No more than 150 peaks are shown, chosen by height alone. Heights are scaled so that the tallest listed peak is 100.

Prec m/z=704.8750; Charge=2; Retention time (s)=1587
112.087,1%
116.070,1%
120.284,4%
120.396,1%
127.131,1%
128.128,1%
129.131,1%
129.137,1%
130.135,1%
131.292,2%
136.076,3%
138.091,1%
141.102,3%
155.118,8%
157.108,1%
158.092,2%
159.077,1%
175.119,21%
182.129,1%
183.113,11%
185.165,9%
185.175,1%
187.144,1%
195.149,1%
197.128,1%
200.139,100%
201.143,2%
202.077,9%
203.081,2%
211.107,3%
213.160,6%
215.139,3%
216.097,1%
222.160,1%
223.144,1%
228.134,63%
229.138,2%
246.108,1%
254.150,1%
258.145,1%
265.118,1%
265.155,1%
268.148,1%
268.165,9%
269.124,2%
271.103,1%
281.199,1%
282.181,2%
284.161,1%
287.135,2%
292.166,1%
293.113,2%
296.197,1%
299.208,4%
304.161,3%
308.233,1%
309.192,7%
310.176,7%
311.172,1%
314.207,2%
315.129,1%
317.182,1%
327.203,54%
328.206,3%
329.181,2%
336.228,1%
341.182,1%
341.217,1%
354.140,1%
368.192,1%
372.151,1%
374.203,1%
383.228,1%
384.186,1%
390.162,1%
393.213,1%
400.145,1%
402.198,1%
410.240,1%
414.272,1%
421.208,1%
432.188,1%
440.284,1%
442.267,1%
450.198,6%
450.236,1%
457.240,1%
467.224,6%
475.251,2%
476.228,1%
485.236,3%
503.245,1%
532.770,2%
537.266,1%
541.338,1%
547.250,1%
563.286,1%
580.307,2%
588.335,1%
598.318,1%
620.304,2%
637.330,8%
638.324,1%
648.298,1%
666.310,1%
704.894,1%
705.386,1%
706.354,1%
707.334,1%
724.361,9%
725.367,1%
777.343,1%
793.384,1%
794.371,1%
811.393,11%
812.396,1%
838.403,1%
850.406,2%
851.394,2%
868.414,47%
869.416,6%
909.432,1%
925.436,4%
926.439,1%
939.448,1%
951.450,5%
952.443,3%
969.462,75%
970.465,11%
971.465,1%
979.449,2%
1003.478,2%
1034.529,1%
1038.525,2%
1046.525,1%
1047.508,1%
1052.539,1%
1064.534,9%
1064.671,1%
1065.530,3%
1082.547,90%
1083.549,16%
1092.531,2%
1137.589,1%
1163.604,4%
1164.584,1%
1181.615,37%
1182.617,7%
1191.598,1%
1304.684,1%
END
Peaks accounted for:
* 175.119 = y1
* 304.161 = y2
* 467.224 = y3
* 580.307 = y4
* 637.330 = y5
* 724.361 = y6
* 811.393 = y7
* 868.414 = y8
* 969.462 = y9
* 485.236 = y9++
* 1082.547 = y10
* 1181.615 = y11
* 228.134 = b2
* 327.203 = b3
* 440.284 = b4
* 541.338 = b5
* 157.108 = y1-H2O
* 158.092 = y1-NH3
* 287.135 = y2-NH3
* 450.198 = y3-NH3
* 563.286 = y4-NH3
* 620.304 = y5-NH3
* 707.334 = y6-NH3
* 793.384 = y7-H2O
* 794.371 = y7-NH3
* 850.406 = y8-H2O
* 851.394 = y8-NH3
* 951.450 = y9-H2O
* 476.228 = y9-H2O++
* 1064.534 = y10-H2O
* 532.770 = y10-H2O++
* 1163.604 = y11-H2O
* 1164.584 = y11-NH3
* 211.107 = b2-NH3
* 309.192 = b3-H2O
* 310.176 = b3-NH3
* 200.139 = a2
* 299.208 = a3
* 159.077 = int. TG
* 185.165 = int. LV-CO
* 187.144 = int. LT-CO
* 197.128 = int. LT-H2O
* 213.160 = int. LV
* 215.139 = int. LT
* 246.108 = int. TGS
* 258.145 = int. SGL
* 265.118 = int. YE-CO
* 293.113 = int. YE
* 296.197 = int. VLT-H2O
* 314.207 = int. VLT
* 421.208 = int. SGLY
* 112.087 = imm. R-NH3
* 136.076 = imm. Y
* 127.131 = reporter
* 128.128 = reporter
* 129.131 = reporter
* 129.137 = reporter
* 130.135 = reporter
* 201.143 = a2 M+1
* 229.138 = b2 M+1
* 328.206 = b3 M+1
* 725.367 = y6 M+1
* 812.396 = y7 M+1
* 869.416 = y8 M+1
* 970.465 = y9 M+1
* 971.465 = y9 M+2
* 1065.530 = y10-H2O M+1
* 1083.549 = y10 M+1
* 1182.617 = y11 M+1
Candidates:
1. NLVLTGSSGLYER, 0.99
Monoisotopic mass: 1407.7358 Da
Intensity explained: 85%
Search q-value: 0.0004
Observed mass: 1407.735 Da
Residues the ladder does not order: N1-L2

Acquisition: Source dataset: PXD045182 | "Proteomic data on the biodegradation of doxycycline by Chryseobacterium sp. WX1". The biological source of the sample is Chryseobacterium sp. P567. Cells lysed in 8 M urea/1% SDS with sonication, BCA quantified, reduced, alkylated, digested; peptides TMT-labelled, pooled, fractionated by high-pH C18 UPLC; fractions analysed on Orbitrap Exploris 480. Conditions of this sample: strain: WX1; material: cells; time: 24 h; medium: doxycycline degradation medium. Enzymatic digestion was performed using trypsin. Setup: Orbitrap Exploris 480, HCD.